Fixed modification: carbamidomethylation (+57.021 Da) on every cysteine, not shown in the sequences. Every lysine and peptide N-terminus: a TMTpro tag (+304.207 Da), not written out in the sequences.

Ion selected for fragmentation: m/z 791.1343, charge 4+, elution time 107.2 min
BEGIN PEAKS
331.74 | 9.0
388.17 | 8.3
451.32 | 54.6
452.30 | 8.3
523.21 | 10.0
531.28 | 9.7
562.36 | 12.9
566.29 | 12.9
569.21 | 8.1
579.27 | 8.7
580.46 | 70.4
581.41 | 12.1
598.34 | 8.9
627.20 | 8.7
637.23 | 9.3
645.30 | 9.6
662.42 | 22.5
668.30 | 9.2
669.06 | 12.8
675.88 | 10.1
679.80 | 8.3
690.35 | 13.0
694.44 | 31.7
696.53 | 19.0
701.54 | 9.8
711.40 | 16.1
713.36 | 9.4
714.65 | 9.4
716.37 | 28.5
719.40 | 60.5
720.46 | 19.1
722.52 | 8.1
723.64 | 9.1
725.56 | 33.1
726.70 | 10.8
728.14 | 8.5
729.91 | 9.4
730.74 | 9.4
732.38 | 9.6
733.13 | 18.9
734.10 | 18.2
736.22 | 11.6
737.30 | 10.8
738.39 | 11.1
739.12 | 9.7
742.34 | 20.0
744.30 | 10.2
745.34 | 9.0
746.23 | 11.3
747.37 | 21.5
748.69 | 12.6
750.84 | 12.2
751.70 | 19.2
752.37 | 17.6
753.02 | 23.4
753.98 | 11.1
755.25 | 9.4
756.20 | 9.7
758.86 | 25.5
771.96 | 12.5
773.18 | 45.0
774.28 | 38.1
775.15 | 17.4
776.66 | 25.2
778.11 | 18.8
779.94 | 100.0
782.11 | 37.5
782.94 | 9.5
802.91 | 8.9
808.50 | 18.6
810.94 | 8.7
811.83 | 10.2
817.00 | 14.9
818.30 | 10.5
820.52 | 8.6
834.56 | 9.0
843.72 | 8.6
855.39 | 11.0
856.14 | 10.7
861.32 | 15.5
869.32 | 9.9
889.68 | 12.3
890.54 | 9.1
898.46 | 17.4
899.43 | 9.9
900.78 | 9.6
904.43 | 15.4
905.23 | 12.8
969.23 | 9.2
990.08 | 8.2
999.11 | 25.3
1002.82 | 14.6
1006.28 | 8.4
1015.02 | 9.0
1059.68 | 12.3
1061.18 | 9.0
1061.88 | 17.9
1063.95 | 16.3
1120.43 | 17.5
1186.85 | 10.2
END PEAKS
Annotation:
451.32  y1
580.46  y2
808.50  y4
1059.68  y15^2
719.40  b4
694.44  b10^2
999.11  b15^2
452.30  y1+i
581.41  y2+i
720.46  b4+i
Putative peptide: DGELPVEDDIDLS(ph)DVELDDLEK (90%)
Chemical formula: C120[13C]14H216N25[15N]4O55P; Matched intensity: 19%; Backbone bonds with an ion: 7 of 21; Source protein: Protein disulfide-isomerase A6 (Pdia6, Q922R8); Residues: 416-437; Precursor neutral mass: 3160.508 Da; Residues the ladder does not order: D1-L4, P5-E7, D8-I10, D11-V15, E16-D18, D19-L20

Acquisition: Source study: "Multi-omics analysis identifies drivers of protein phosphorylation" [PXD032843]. The sample analysed here came from Mus musculus. Protease used: Lys-C. These are CID spectra. Fragment m/z values are accurate only to about 0.5.